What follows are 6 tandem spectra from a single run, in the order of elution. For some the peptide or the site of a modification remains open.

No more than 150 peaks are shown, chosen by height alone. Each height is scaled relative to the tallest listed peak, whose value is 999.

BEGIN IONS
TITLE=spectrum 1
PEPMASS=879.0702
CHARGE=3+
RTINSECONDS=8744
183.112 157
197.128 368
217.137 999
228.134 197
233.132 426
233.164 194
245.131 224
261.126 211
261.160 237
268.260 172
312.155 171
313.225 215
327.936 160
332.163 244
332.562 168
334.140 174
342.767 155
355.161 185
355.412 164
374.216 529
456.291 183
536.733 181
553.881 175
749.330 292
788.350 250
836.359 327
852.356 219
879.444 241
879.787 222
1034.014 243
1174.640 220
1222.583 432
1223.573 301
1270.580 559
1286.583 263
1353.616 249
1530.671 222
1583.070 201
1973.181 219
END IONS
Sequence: M[Oxidation]LAGVFEGIGNEMPSHLSMEDQAR
ID confidence: 85%
Protein match: CRISPR-associated protein, CT1133 family (CT1133, Q8KDC1)
Organism: Chlorobaculum tepidum
Ions assigned: 197.128 b2-CH4SO; 228.134 int(AGV); 233.132 a2; 261.126 b2; 332.163 b3; 334.140 int(FEG); 374.216 y3; 749.330 y6; 836.359 y7; 1270.580 y11; 1530.671 y13

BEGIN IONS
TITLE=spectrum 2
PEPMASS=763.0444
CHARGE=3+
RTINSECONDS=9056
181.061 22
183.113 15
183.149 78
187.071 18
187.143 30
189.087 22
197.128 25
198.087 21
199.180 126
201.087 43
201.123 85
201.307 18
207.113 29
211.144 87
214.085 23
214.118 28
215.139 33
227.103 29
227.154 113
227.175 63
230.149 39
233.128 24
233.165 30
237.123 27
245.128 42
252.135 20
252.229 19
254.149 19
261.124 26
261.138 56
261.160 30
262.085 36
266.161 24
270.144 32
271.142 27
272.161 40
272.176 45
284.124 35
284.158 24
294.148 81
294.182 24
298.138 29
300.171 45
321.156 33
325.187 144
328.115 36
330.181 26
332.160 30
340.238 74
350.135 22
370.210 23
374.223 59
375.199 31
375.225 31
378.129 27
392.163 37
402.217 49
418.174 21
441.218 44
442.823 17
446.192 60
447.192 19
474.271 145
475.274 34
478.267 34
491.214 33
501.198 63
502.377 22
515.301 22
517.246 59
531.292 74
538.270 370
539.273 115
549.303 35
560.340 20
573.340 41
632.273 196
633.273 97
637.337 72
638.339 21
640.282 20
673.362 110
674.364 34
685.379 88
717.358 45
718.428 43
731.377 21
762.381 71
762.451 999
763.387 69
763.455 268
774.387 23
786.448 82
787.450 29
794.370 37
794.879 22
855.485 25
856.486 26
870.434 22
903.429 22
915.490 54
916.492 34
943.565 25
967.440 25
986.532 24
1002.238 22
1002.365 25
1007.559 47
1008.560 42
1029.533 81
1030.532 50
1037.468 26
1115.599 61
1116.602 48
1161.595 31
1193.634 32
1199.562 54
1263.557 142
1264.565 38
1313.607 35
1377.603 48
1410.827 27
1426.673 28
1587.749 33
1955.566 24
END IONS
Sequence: no peptide assigned
A peptide near this m/z would explain some peaks: VGVNM[Oxidation]GSLIVPFM[Oxidation]K [z=2] - 294.148 y2; 370.210 b4; 441.218 y3; 517.246 b5; 538.270 y4; 637.337 y5; 986.532 b10; 1007.559 y9

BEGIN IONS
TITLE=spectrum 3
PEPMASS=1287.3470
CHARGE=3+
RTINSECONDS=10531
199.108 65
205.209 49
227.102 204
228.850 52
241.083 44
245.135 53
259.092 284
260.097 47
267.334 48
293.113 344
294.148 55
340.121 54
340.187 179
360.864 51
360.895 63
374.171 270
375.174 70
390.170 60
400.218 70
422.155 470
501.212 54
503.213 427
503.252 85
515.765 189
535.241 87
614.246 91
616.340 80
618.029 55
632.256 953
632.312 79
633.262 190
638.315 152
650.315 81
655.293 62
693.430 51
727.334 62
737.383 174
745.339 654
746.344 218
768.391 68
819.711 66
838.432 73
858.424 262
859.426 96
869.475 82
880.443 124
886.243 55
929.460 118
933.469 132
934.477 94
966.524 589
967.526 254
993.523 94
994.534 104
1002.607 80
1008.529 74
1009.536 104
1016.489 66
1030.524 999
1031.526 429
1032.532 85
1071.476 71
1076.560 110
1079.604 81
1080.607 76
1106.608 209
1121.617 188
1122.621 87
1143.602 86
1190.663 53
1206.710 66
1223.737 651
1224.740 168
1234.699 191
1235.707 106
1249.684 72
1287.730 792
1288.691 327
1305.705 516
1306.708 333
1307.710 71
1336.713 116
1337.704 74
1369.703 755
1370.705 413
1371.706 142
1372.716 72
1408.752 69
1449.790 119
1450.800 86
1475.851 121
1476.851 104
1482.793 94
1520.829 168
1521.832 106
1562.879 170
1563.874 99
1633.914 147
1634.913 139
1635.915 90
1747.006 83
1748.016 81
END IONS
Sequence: [Gln->pyro-Glu]-QVYEELLASGAIKPKPEIDEALLPELPPSVQEVM[Oxidation]K
ID confidence: 90%
Protein match: Citrate lyase, subunit2 (CT1088, Q8KDG2)
Organism: Chlorobaculum tepidum
Ions assigned: 199.108 int(PE-CO); 227.102 int(PE); 241.083 int(EE-H2O); 259.092 int(EE); 260.097 int(EE) iso1; 293.113 int(YE); 294.148 y2; 340.187 int(PEI); 374.171 b3; 375.174 b3 iso1; 422.155 int(YEE); 503.213 b4; 515.765 y9^2; 535.241 int(YEEL); 614.246 b5-H2O; 632.256 b5; 632.312 y5-H2O; 633.262 b5 iso1; 638.315 int(PPSVQE); 650.315 y5; 655.293 int(PEIDEA); 727.334 b6-H2O; 745.339 b6; 746.344 b6 iso1; 858.424 b7; 859.426 b7 iso1; 869.475 y8-CH4SO; 929.460 b8; 933.469 y8; 934.477 y8 iso1; 966.524 b18-H2O^2; 1016.489 b9; 1030.524 y9; 1031.526 y9 iso1; 1032.532 y9 iso2; 1079.604 y10-CH4SO; 1080.607 y10-CH4SO iso1; 1143.602 y10; 1305.705 y12-CH4SO; 1306.708 y12-CH4SO iso1; 1307.710 y12-CH4SO iso2; 1369.703 y12; 1370.705 y12 iso1; 1371.706 y12 iso2; 1372.716 y12 iso3; 1482.793 b14

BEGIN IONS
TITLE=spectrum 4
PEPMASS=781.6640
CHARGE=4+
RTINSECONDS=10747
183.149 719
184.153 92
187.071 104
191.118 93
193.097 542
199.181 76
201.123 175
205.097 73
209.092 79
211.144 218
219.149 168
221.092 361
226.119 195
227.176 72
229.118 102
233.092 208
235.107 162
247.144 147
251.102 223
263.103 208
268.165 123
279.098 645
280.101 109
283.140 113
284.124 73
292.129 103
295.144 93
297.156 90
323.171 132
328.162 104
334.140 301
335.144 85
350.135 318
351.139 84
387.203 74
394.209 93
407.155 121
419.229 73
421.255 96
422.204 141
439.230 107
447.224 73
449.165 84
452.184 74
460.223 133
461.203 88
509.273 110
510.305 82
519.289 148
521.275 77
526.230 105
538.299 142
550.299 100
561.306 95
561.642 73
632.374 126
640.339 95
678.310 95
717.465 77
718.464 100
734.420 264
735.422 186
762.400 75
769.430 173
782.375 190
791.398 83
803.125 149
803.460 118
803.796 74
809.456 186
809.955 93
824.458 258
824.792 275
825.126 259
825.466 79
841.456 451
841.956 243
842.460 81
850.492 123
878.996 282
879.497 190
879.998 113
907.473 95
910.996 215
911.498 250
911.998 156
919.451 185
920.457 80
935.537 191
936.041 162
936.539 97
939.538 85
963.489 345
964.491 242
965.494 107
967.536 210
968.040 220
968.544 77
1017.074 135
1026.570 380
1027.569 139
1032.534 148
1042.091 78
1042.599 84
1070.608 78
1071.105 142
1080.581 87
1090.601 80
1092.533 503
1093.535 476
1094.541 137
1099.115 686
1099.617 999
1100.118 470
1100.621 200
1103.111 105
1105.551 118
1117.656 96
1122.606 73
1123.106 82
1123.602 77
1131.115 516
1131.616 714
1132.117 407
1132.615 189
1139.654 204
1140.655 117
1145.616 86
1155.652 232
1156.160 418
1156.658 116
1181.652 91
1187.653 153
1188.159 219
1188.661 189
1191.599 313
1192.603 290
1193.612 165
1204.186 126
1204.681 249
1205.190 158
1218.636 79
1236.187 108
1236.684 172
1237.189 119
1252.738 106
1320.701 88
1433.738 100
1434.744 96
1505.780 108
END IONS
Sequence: GYADFVPLGGNVIPLRGTDAIM[Oxidation]WTIKFR
ID confidence: 90%
Protein match: Adenylylsulfate reductase, beta subunit (aspB, Q8KE28)
Organism: Chlorobaculum tepidum
Ions assigned: 193.097 a2; 221.092 b2; 292.129 b3; 407.155 b4; 824.458 y22^3; 824.792 y22^3 iso1; 825.126 y22^3 iso2; 825.466 y22^3 iso3; 850.492 y6; 878.996 y15-CH4SO^2; 879.497 y15-CH4SO^2 iso1; 879.998 y15-CH4SO^2 iso2; 910.996 y15^2; 911.498 y15^2 iso1; 911.998 y15^2 iso2; 935.537 y16-CH4SO^2; 936.041 y16-CH4SO^2 iso1; 936.539 y16-CH4SO^2 iso2; 963.489 b19-NH3^2; 967.536 y16^2; 968.040 y16^2 iso1; 968.544 y16^2 iso2; 1017.074 y17^2; 1099.115 y20-CH4SO^2; 1099.617 y20-CH4SO^2 iso1; 1100.118 y20-CH4SO^2 iso2; 1100.621 y20-CH4SO^2 iso3; 1117.656 y9-CH4SO; 1122.606 y20-NH3^2; 1123.106 y20-NH3^2 iso1; 1123.602 y20-NH3^2 iso2; 1131.115 y20^2; 1131.616 y20^2 iso1; 1132.117 y20^2 iso2; 1132.615 y20^2 iso3; 1155.652 y21-CH4SO^2; 1156.160 y21-CH4SO^2 iso1; 1156.658 y21-CH4SO^2 iso2; 1181.652 y9; 1187.653 y21^2; 1188.159 y21^2 iso1; 1188.661 y21^2 iso2; 1204.186 y22-CH4SO^2; 1204.681 y22-CH4SO^2 iso1; 1205.190 y22-CH4SO^2 iso2; 1236.187 y22^2; 1236.684 y22^2 iso1; 1237.189 y22^2 iso2
Apparently also in the isolation window: VSPPQPEELQLLLPGQM[Oxidation]LISAVHLGTVSR [z=4] - 509.273 b5; 519.289 y5; 632.374 y6; 769.430 y7; 939.538 y9; 1026.570 y10; 1105.551 b10; 1139.654 y11; 1218.636 b11; 1252.738 y12

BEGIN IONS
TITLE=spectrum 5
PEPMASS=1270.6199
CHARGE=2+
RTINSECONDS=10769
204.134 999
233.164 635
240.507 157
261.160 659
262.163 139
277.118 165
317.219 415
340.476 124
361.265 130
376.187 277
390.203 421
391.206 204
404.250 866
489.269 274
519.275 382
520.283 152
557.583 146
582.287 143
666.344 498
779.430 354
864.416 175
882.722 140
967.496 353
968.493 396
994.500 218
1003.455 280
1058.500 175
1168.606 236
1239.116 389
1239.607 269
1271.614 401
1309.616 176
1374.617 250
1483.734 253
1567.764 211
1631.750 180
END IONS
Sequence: IFEVM[Oxidation]VEGHWETVGMLFDSLGK
ID confidence: 99%
Protein match: Bacteriochlorophyll c-binding protein (csmA, P0A314)
Organism: Chlorobaculum tepidum
Ions assigned: 204.134 y2; 233.164 a2; 261.160 b2; 262.163 b2 iso1; 277.118 int(FE); 317.219 y3; 376.187 int(FEV); 390.203 b3; 391.206 b3 iso1; 404.250 y4; 489.269 b4; 519.275 y5; 520.283 y5 iso1; 666.344 y6; 779.430 y7; 864.416 b7; 967.496 y9; 968.493 y9 iso1; 994.500 b9-CH4SO; 1058.500 b9; 1309.616 b11-CH4SO

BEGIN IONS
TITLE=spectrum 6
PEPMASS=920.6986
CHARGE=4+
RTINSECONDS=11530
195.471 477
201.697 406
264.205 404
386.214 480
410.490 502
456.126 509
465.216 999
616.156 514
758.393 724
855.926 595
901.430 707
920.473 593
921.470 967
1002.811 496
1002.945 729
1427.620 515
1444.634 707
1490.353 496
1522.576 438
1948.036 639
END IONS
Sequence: FGLM[Oxidation]PPVPLNAEELNAVAAWVWDQNTGGNWGPGR
ID confidence: 60%
Ions assigned: 386.214 y4; 465.216 b4; 758.393 b7; 901.430 y9; 1427.620 y13-NH3; 1444.634 y13

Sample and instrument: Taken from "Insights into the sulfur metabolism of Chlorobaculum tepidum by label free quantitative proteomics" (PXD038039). The sample was obtained from Chlorobaculum tepidum TLS. Experimental condition: material: whole cell lysate; time: 40 hours post incubation. Peptides were generated by digestion with trypsin. The technique used to fragment the peptides was HCD.